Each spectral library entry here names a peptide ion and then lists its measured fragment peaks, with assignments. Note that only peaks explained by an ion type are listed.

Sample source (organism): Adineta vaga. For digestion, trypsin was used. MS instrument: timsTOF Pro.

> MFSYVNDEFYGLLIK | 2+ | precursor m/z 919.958
peak_mz=223.106 rel=18 ion=int(SY-CO),
peak_mz=251.102 rel=12 ion=int(SY),
peak_mz=251.122 rel=69 ion=a(2),
peak_mz=279.115 rel=49 ion=b(2),
peak_mz=348.138 rel=51 ion=b(3)-H2O,
peak_mz=366.149 rel=72 ion=b(3),
peak_mz=373.281 rel=37 ion=y(3),
peak_mz=486.365 rel=12 ion=y(4),
peak_mz=497.239 rel=25 ion=int(FSYV),
peak_mz=501.216 rel=33 ion=a(4),
peak_mz=511.202 rel=69 ion=b(4)-H2O,
peak_mz=529.211 rel=37 ion=b(4),
peak_mz=543.388 rel=43 ion=y(5),
peak_mz=600.285 rel=35 ion=a(5),
peak_mz=610.269 rel=18 ion=b(5)-H2O,
peak_mz=628.282 rel=41 ion=b(5),
peak_mz=706.449 rel=76 ion=y(6),
peak_mz=853.517 rel=52 ion=y(7),
peak_mz=854.440 rel=14 ion=y(14)^2,
peak_mz=910.948 rel=21 ion=p-H2O^2,
peak_mz=911.451 rel=29 ion=p-H2O^2 isotope,
peak_mz=911.959 rel=39 ion=p-H2O^2 2nd isotope,
peak_mz=982.558 rel=34 ion=y(8),
peak_mz=983.563 rel=35 ion=y(8) isotope,
peak_mz=1097.588 rel=55 ion=y(9),
peak_mz=1211.626 rel=100 ion=y(10),
peak_mz=1310.700 rel=62 ion=y(11),
peak_mz=1560.797 rel=14 ion=y(13)
Match probability: 0.99

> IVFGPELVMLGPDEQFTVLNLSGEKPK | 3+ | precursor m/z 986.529
peak_mz=417.251 rel=21 ion=b(4),
peak_mz=558.323 rel=13 ion=y(5),
peak_mz=615.351 rel=17 ion=a(6),
peak_mz=643.341 rel=48 ion=b(6),
peak_mz=645.357 rel=27 ion=y(6),
peak_mz=756.430 rel=38 ion=b(7),
peak_mz=758.440 rel=19 ion=y(7),
peak_mz=855.499 rel=32 ion=b(8),
peak_mz=872.483 rel=31 ion=y(8),
peak_mz=901.471 rel=17 ion=y(16)^2,
peak_mz=901.973 rel=34 ion=y(16)^2 isotope,
peak_mz=915.808 rel=32 ion=y(25)^3,
peak_mz=929.981 rel=100 ion=y(17)^2,
peak_mz=1052.044 rel=56 ion=y(19)^2,
peak_mz=1052.547 rel=90 ion=y(19)^2 isotope,
peak_mz=1099.631 rel=14 ion=b(10),
peak_mz=1101.583 rel=64 ion=y(20)^2,
peak_mz=1185.688 rel=14 ion=y(11),
peak_mz=1271.163 rel=21 ion=y(23)^2,
peak_mz=1271.670 rel=54 ion=y(23)^2 isotope,
peak_mz=1299.684 rel=26 ion=y(24)^2,
peak_mz=1373.214 rel=25 ion=y(25)^2
Match probability: 0.99